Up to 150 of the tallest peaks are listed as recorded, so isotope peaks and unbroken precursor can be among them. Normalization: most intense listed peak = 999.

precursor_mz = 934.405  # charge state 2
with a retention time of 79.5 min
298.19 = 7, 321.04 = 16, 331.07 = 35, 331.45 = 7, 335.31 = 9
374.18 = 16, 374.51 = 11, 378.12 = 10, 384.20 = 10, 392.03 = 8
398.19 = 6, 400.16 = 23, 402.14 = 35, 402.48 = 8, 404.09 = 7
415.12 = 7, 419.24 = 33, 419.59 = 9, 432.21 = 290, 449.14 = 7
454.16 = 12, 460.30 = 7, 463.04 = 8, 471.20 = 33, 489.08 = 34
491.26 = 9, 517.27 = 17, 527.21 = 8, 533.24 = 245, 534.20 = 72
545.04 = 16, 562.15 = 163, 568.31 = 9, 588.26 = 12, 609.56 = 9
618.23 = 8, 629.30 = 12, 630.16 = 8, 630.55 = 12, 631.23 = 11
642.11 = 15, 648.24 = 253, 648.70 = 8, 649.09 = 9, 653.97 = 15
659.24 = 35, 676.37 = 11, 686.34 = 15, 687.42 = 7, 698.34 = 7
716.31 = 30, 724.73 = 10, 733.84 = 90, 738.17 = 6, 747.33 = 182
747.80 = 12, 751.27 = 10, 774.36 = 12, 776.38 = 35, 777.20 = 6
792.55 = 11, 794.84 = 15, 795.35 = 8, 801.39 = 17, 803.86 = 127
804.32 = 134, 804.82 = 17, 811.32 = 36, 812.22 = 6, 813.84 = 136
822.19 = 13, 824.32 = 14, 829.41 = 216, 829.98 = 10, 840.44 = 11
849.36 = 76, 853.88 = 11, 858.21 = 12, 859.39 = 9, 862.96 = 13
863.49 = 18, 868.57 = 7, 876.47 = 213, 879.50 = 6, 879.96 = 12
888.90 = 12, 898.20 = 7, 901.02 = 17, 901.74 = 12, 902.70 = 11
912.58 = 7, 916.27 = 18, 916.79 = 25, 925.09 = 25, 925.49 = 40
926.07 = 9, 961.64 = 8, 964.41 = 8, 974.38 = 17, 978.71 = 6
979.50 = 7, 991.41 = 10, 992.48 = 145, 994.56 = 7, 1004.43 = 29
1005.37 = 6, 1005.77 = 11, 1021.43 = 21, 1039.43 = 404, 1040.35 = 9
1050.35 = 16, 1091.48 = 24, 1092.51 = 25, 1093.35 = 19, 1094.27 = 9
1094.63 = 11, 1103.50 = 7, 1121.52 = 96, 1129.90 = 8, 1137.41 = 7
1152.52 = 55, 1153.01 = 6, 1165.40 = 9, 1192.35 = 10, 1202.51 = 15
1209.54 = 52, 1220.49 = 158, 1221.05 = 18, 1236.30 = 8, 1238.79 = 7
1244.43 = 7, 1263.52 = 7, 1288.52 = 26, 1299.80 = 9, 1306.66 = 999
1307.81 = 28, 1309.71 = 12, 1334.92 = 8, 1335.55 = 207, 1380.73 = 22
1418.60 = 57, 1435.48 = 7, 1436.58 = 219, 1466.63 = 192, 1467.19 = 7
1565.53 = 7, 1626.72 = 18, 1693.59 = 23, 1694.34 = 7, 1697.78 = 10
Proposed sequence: GLAC(cam)C(cam)PGLYEVDTPC(cam)R
P(correct): 0.99
Molecular formula: C77H122N22O26S3
Calculated monoisotopic mass: 1866.8063 Da
Matched intensity: 73%
Cleavages seen: 13 of 15
Organism: Prymnesium parvum
Neutral mass: 1866.795 Da
Residues the ladder does not order: G1-L2, P14-C15
Peak labels: b4+ (402.14); y3+ (432.21); y4+ (533.24); b5+ (562.15); y5+ (648.24); b6+ (659.24); b7+ (716.31); y12++ (733.84); y6+ (747.33); b8-H2O+ (811.32); b8-H2O+ iso1 (812.22); y13++ (813.84); b8+ (829.41); y14++ (849.36); y7+ (876.47); prec-H2O++ (925.49); b9+ (992.48); y8-H2O+ (1021.43); y8+ (1039.43); y8+ iso1 (1040.35); b10+ (1121.52); y9+ (1152.52); y10+ (1209.54); b11+ (1220.49); y11-H2O+ (1288.52); y11+ (1306.66); y11+ iso1 (1307.81); b12+ (1335.55); b13-H2O+ (1418.60); b13+ (1436.58); y12+ (1466.63); b15+ (1693.59)

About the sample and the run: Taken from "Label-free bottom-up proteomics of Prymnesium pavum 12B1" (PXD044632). The sample was sourced from Prymnesium parvum. Sample conditions: strain: 12B1; material: lyophilized cell pellet; extract: tryptic peptides (urea/SDS lysate). Proteolytic enzyme: trypsin. The spectra come from Orbitrap Fusion, and fragmentation was by CID. Fragment m/z values are accurate only to about 0.5.